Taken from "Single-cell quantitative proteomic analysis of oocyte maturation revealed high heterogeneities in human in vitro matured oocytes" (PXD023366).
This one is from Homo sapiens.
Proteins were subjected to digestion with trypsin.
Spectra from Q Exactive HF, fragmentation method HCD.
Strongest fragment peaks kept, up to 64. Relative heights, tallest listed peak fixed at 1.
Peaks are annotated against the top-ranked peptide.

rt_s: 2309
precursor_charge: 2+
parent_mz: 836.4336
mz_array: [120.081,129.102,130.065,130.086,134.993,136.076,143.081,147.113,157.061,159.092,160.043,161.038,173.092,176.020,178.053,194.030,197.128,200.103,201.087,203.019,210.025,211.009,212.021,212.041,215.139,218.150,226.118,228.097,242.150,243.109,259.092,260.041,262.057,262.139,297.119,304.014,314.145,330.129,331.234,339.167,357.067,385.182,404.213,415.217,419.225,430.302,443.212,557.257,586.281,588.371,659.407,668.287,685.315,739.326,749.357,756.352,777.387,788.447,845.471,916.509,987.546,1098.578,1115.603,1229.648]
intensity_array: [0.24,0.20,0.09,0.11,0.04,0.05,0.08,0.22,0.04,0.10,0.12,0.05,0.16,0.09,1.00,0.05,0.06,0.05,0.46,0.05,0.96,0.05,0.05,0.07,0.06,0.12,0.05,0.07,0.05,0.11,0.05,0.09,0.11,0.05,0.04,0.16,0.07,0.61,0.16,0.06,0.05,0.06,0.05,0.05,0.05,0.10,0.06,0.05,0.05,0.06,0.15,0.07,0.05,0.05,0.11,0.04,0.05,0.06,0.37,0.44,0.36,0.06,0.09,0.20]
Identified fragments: 129.102 y1-H2O; 130.086 y1-NH3; 143.081 int. AA; 147.113 y1; 173.092 a2; 200.103 int. QA; 201.087 b2; 218.150 y2; 243.109 int. NQ; 259.092 int. EQ[+0.9840]; 314.145 int. NQA; 330.129 b3; 331.234 y3; 385.182 int. NQAA; 415.217 a4; 430.302 y4; 443.212 b4; 557.257 b5; 588.371 y6; 659.407 y7; 668.287 b6-NH3; 685.315 b6; 739.326 b7-NH3; 756.352 b7; 788.447 y8; 845.471 y9; 916.509 y10; 987.546 y11; 1098.578 y12-NH3; 1115.603 y12; 1229.648 y13
Proposed peptides:
  AEQ[+0.9840]INQAAGEASAVLAK (99%)
Modified residues: deamidation on Q3; Mass error: +3.1 ppm; Neutral mass: 1670.853 Da; Order not shown by the fragments: A1-E2, S12-A13